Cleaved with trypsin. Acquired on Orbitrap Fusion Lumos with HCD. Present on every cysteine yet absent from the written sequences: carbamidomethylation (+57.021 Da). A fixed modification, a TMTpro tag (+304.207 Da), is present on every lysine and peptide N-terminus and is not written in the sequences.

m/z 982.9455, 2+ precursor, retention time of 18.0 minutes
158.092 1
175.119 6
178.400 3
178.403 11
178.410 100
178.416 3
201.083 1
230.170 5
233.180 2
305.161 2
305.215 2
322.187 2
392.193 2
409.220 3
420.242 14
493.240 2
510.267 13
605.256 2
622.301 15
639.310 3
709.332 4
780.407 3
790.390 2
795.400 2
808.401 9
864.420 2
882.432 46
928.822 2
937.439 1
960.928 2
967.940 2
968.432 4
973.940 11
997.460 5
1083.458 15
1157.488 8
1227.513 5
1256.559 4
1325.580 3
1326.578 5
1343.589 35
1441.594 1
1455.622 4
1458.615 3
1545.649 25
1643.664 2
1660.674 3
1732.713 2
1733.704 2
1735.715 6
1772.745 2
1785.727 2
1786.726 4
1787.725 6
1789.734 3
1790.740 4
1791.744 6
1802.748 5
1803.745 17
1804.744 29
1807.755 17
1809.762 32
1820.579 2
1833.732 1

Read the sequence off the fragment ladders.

Converting the precursor at m/z 982.9455 (2+) to neutral mass gives 1963.876 Da.

y series read C-terminus first; origin at water plus a proton (19.018):
y1 175.119: +156.101 = R
y2 322.187: +147.068 = F
y3 409.220: +87.033 = S
y4 510.267: +101.047 = T
y5 639.310: +129.043 = E
y 795.400: +156.090 = tentatively R, or G + V, order unknown
y 882.432: +87.032 = S
y 997.460: +115.028 = D
y 1157.488: +160.028 = C(+57.02)
y 1256.559: +99.071 = V
y 1343.589: +87.030 = S
y 1458.615: +115.026 = D
y 1545.649: +87.034 = S
Gap from the last y ion to MH+: 419.23 = D with the terminal +304.21

b ions in order from the N-terminus, measured from a proton (1.007):
b1 420.242: +419.235 = D with the terminal +304.21
b3 622.301: +202.059 = tentatively A + M, or D + S, order unknown
b4 709.332: +87.031 = S
b5 808.401: +99.069 = V
b6 968.432: +160.031 = C(+57.02)
b7 1083.458: +115.026 = D
b9 1227.513: +144.055 = tentatively G + S, order unknown
b10 1326.578: +99.065 = V
b11 1455.622: +129.044 = E

From b 1227.513, y 795.400 and the neutral mass: 57.02 = G

Match = DSDSVCDSGVETSFR, mass (calc.) = 1963.875 Da.

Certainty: 99%
Fragment annotation: 158.092 = y1-NH3; 175.119 = y1; 305.161 = y2-NH3; 305.215 = cleaved tag; 322.187 = y2; 392.193 = y3-NH3; 409.220 = y3; 420.242 = b1; 493.240 = y4-NH3; 510.267 = y4; 622.301 = b3; 639.310 = y5; 709.332 = b4; 780.407 = a5; 790.390 = b5-H2O; 795.400 = y7; 808.401 = b5; 864.420 = y8-H2O; 882.432 = y8; 968.432 = b6; 973.940 = prec-H2O^2; 997.460 = y9; 1083.458 = b7; 1157.488 = y10; 1227.513 = b9; 1256.559 = y11; 1325.580 = y12-H2O; 1326.578 = b10; 1343.589 = y12; 1441.594 = y13-NH3; 1455.622 = b11; 1458.615 = y13; 1545.649 = y14; 1772.745 = b14-H2O